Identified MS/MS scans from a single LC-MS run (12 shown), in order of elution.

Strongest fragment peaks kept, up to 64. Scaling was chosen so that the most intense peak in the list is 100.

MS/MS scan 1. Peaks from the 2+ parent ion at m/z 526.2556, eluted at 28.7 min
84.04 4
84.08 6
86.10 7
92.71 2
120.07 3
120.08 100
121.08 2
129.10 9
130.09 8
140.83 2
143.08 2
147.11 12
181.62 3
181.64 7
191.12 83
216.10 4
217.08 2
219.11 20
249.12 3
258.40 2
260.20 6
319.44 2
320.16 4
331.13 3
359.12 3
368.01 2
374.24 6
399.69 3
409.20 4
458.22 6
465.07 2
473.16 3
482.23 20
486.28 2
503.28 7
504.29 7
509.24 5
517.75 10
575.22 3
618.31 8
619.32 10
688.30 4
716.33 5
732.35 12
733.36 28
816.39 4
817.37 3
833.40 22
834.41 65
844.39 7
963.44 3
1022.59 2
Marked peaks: 147.11: y1+ +K, 260.20: y2+ +L, 374.24: y3+ +N, 503.28: y4+ +E, 618.31: y5+ +D, 732.35: y6+ +N, 833.40: y7+ +T, 219.11: b2+ +AF, 320.16: b3+ +T, 129.10: y1-H2O+, 130.09: y1-NH3+, 963.44: y8-NH3+, 191.12: a2+, 216.10: int(TN), 249.12: int(FT), 331.13: int(TND), 359.12: int(NDE), 473.16: int(NDEN), 84.04: Imm-E-H2O, 84.08: Imm-K-NH3, 86.10: Imm-L/I, 120.08: Imm-F
First choice: AFTNDENLK, 99%

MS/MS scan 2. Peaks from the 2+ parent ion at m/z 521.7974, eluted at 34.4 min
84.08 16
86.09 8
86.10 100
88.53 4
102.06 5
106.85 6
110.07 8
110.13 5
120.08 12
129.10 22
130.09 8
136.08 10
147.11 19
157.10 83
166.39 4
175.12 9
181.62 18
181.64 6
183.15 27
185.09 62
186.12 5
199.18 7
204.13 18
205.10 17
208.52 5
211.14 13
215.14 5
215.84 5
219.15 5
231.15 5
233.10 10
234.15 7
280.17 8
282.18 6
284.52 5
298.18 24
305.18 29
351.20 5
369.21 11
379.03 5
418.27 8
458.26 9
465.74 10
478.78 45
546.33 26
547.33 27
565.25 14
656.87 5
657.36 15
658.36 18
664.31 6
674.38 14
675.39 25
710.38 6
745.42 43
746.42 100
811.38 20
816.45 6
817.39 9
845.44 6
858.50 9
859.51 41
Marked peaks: 147.11: y1+ +K, 204.13: y2+ +G, 305.18: y3+ +T, 418.27: y4+ +L, 546.33: y6+ +GA, 674.38: y7+ +Q, 745.42: y8+ +A, 858.50: y9+ +I, 185.09: b2+ +SP, 298.18: b3+ +I, 369.21: b4+ +A, 129.10: y1-H2O+, 130.09: y1-NH3+, 186.12: y2-H2O+, 657.36: y7-NH3+, 280.17: b3-H2O+, 351.20: b4-H2O+, 157.10: a2+, 183.15: int(PI-CO), 211.14: int(PI), 215.14: int(LT), 282.18: int(PIA), 84.08: Imm-K-NH3, 86.10: Imm-L/I
First choice: SPIAQGALTGK, 99%

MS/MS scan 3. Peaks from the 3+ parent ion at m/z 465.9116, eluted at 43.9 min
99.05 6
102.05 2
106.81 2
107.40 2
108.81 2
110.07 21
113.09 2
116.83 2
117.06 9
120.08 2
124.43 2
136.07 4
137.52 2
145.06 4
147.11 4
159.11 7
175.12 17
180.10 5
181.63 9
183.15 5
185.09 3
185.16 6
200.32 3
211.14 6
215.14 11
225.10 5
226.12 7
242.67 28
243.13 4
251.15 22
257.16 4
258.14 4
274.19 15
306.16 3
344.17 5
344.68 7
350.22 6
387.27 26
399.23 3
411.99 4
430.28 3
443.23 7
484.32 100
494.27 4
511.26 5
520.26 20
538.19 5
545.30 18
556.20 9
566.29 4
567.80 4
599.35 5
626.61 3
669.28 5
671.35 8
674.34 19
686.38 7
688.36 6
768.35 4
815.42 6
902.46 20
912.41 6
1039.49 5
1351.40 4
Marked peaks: 175.12: y1+ +R, 274.19: y2+ +V, 387.27: y3+ +L, 484.32: y4+ +P, 242.67: y4++, 599.35: y5+ +D, 686.38: y6+ +S, 815.42: y7+ +E, 902.46: y8+ +S, 520.26: y9++ +H, 145.06: b2+ +GS, 494.27: b5+ +VLH, 912.41: b9+, 257.16: y2-NH3+, 511.26: y9-H2O++, 567.80: y10-H2O++, 226.12: b3-H2O+, 117.06: a2+, 183.15: int(PL-CO), 211.14: int(PL), 225.10: int(HS), 251.15: int(LH), 350.22: int(VLH), 102.05: Imm-E, 110.07: Imm-H
First choice: GSVLHSESDPLVR, 99%

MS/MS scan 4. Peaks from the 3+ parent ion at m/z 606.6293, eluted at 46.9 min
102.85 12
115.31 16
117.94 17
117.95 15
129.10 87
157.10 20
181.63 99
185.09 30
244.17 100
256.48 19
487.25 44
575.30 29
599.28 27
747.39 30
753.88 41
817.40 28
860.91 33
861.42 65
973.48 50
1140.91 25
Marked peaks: 244.17: y2+ +PK, 747.39: y6+, 973.48: y8+ +PE, 487.25: y8++, 817.40: y14++, 860.91: y15++ +S, 185.09: b2+ +PS, 129.10: y1-H2O+, 157.10: a2+, 599.28: int(PEMIQ)
First choice: PSQSETSKPEMIQMPK, 90%

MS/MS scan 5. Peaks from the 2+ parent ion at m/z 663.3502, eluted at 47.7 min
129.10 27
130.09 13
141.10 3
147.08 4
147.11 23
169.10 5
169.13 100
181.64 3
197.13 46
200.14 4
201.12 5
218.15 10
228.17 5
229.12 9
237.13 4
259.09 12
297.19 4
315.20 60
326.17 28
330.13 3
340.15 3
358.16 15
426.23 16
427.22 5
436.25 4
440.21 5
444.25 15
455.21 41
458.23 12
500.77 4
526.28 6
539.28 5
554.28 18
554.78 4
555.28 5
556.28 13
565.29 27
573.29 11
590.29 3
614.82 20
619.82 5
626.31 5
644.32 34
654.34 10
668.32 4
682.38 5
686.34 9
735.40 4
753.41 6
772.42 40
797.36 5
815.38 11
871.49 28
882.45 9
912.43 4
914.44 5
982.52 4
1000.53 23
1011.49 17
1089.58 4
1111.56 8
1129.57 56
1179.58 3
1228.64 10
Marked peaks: 147.11: y1+ +K, 218.15: y2+ +A, 315.20: y3+ +P, 444.25: y4+ +E, 573.29: y5+ +E, 644.32: y6+ +A, 772.42: y7+ +K, 871.49: y8+ +V, 436.25: y8++, 1000.53: y9+ +E, 500.77: y9++, 1129.57: y10+ +E, 565.29: y10++, 1228.64: y11+ +V, 614.82: y11++, 197.13: b2+ +PV, 326.17: b3+ +E, 455.21: b4+ +E, 554.28: b5+ +V, 682.38: b6+ +K, 753.41: b7+ +A, 882.45: b8+ +E, 1011.49: b9+ +E, 554.78: b10++ +P, 1179.58: b11+ +A, 129.10: y1-H2O+, 130.09: y1-NH3+, 200.14: y2-H2O+, 201.12: y2-NH3+, 297.19: y3-H2O+, 426.23: y4-H2O+, 427.22: y4-NH3+, 555.28: y5-H2O+, 626.31: y6-H2O+, 982.52: y9-H2O+, 1111.56: y10-H2O+, 556.28: y10-H2O++, 735.40: b7-H2O+, 169.13: a2+, 526.28: a5+, 654.34: precursor-H2O++, 141.10: int(PA-CO), 169.10: int(PA), 228.17: int(VK), 229.12: int(VE), 259.09: int(EE), 330.13: int(AEE), 340.15: int(VEE-H2O), 358.16: int(VEE), 458.23: int(KAEE)
First choice: PVEEVKAEEPAK, 99%

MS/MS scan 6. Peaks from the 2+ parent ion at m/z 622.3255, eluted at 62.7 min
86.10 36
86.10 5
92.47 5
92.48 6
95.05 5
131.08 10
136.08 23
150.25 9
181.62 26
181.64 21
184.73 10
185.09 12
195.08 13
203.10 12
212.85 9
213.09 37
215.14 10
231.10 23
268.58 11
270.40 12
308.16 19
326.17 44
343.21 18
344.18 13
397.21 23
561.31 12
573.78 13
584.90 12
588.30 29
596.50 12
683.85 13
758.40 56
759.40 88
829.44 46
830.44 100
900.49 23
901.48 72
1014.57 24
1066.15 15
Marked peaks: 343.21: y3+ +PAR, 588.30: y5+ +NM, 758.40: y7+ +GI, 829.44: y8+ +A, 900.49: y9+ +A, 231.10: b2+ +ET, 344.18: b3+ +L, 213.09: b2-H2O+, 326.17: b3-H2O+, 397.21: b4-H2O+, 203.10: a2+, 86.10: Imm-L/I
First choice: ETLAAGINMPAR, 99%

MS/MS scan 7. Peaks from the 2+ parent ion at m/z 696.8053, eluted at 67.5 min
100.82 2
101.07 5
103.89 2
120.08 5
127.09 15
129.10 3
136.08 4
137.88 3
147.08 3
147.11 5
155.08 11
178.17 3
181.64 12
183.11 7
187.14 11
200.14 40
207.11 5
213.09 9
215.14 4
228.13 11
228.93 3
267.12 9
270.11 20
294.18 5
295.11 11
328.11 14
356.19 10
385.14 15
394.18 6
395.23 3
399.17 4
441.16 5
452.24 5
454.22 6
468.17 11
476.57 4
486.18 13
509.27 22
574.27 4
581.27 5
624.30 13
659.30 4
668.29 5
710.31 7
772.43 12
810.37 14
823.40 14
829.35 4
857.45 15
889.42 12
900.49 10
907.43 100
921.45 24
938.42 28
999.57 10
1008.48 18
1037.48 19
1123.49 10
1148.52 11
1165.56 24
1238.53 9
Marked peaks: 147.11: y1+ +K, 294.18: y2+ +F, 395.23: y3+ +T, 509.27: y5+ +GG, 624.30: y6+ +D, 810.37: y7+ +W, 907.43: y8+ +P, 454.22: y8++, 1008.48: y9+ +T, 1123.49: y10+ +D, 1238.53: y11+ +D, 668.29: y12++ +P, 155.08: b2+ +GP, 270.11: b3+ +D, 385.14: b4+ +D, 486.18: b5+ +T, 129.10: y1-H2O+, 889.42: y8-H2O+, 659.30: y12-H2O++, 468.17: b5-H2O+, 127.09: a2+, 213.09: int(PD), 328.11: int(PDD), 399.17: int(PWD), 120.08: Imm-F
First choice: GPDDTPWDGGTFK, 99%

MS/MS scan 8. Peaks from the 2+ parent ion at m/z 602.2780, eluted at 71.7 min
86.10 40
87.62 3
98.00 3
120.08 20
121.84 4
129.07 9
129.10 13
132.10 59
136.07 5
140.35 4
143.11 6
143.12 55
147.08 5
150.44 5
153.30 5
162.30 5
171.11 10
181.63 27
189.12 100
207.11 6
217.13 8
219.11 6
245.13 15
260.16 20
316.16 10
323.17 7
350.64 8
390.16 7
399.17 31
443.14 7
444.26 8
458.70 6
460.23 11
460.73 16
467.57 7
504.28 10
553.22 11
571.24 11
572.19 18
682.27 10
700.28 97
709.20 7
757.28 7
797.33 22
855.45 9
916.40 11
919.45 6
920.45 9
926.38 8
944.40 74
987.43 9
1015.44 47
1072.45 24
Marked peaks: 132.10: y1+ +L, 189.12: y2+ +G, 260.16: y3+ +A, 504.28: y5+ +PF, 571.24: b5+, 700.28: b6+ +E, 350.64: b6++, 797.33: b7+ +P, 399.17: b7++, 944.40: b8+ +F, 1015.44: b9+ +A, 1072.45: b10+ +G, 171.11: y2-H2O+, 323.17: b3-H2O+, 553.22: b5-H2O+, 682.27: b6-H2O+, 390.16: b7-H2O++, 926.38: b8-H2O+, 916.40: a8+, 129.07: int(AG), 217.13: int(PF-CO), 219.11: int(FA), 245.13: int(PF), 316.16: int(PFA), 443.14: int(PDDD), 572.19: int(PDDDE), 86.10: Imm-L/I, 120.08: Imm-F
First choice: KPDDDEPFAGL, 99%

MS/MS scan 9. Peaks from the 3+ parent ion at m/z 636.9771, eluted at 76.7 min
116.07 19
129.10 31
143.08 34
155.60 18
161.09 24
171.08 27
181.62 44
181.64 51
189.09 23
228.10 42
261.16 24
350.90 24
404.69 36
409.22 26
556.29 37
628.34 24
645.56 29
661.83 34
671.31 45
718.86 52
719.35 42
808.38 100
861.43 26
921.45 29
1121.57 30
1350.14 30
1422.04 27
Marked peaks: 409.22: y3+ +YAR, 556.29: y4+ +F, 671.31: y5+ +D, 808.38: y6+ +H, 404.69: y6++, 921.45: y7+ +I, 1121.57: y9+ +SL, 661.83: y12++ +GGS, 718.86: y13++ +N, 189.09: b2+ +ST, 171.08: b2-H2O+, 228.10: b3-H2O+, 161.09: a2+
First choice: STGAGVNGGSSLIHDFYAR, 99%

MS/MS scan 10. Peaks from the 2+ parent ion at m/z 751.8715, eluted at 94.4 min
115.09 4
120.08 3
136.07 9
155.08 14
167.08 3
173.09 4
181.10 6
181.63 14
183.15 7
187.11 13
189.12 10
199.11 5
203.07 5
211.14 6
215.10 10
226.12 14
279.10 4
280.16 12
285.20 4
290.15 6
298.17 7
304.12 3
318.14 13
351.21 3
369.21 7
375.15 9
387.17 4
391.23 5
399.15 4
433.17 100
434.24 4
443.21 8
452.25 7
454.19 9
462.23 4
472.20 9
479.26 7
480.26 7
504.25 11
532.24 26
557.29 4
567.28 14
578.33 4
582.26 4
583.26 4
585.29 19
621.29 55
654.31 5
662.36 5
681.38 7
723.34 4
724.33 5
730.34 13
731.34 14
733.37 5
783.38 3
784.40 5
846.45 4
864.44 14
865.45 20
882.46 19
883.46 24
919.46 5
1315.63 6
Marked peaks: 189.12: y2+ +VA, 621.29: y6+, 173.09: b2+ +AT, 375.15: b4+ +DS, 472.20: b5+ +P, 585.29: b6+ +L, 783.38: b8+ +PT, 882.46: b9+ +V, 155.08: b2-H2O+, 454.19: b5-H2O+, 567.28: b6-H2O+, 864.44: b9-H2O+, 557.29: a6+, 280.16: int(SPL-H2O), 298.17: int(SPL), 304.12: int(TDS), 318.14: int(PGY), 433.17: int(PGYD), 452.25: int(PTVPG), 532.24: int(PGYDV), 136.07: Imm-Y
First choice: ATDSPLPTVPGYDVA, 99%

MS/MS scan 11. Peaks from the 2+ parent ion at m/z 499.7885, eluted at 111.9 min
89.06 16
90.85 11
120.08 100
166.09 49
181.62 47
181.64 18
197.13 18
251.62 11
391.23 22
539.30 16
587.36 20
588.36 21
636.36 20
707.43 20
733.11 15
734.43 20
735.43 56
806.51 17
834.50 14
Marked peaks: 166.09: y1+ +F, 197.13: b2+ +VP, 391.23: b4+ +PP, 587.36: b6+ +PV, 734.43: b7+ +F, 120.08: Imm-F
First choice: VPPPPVFVF, 99%

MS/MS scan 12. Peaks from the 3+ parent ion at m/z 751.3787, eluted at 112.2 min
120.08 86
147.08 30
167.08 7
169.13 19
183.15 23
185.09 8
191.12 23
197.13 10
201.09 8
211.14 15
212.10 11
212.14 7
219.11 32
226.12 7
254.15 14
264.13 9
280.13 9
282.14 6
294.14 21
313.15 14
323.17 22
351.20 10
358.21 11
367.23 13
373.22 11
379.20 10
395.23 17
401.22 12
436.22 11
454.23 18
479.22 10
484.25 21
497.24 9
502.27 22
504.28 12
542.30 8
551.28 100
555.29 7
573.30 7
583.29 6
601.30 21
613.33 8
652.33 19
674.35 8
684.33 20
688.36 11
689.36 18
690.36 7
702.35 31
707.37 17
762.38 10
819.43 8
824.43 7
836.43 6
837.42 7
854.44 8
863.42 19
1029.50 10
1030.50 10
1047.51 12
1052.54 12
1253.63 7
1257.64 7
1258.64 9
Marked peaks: 147.08: y2+ +AG, 294.14: y3+ +F, 504.28: y5+ +PI, 688.36: y7+ +PS, 652.33: y19+++, 201.09: b2+ +EA, 454.23: b5+ +PVG, 601.30: b6+ +F, 702.35: b7+ +T, 573.30: y6-H2O+, 280.13: b3-H2O+, 379.20: b4-H2O+, 436.22: b5-H2O+, 583.29: b6-H2O+, 684.33: b7-H2O+, 674.35: a7+, 254.15: int(PVG), 264.13: int(PSP-H2O), 282.14: int(PSP), 313.15: int(PNT), 323.17: int(PPQ), 358.21: int(PIF), 395.23: int(PSPI), 401.22: int(PVGF), 497.24: int(PNTPS), 502.27: int(PVGFT), 542.30: int(PSPIF), 551.28: int(PPQLD), 613.33: int(PSPIFA), 120.08: Imm-F
First choice: EAPVGFTPPQLDPNTPSPIFAG, 90%

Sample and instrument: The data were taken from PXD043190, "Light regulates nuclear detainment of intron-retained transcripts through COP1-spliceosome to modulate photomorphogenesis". The sample analysed here came from Arabidopsis thaliana. Recorded for this sample: genotype: DCS1 overexpression (YFP tag); treatment: immunoprecipitation bait DCS1 (YFP tag). Enzyme used for proteolysis: trypsin. Run on Orbitrap Fusion, fragmented with HCD.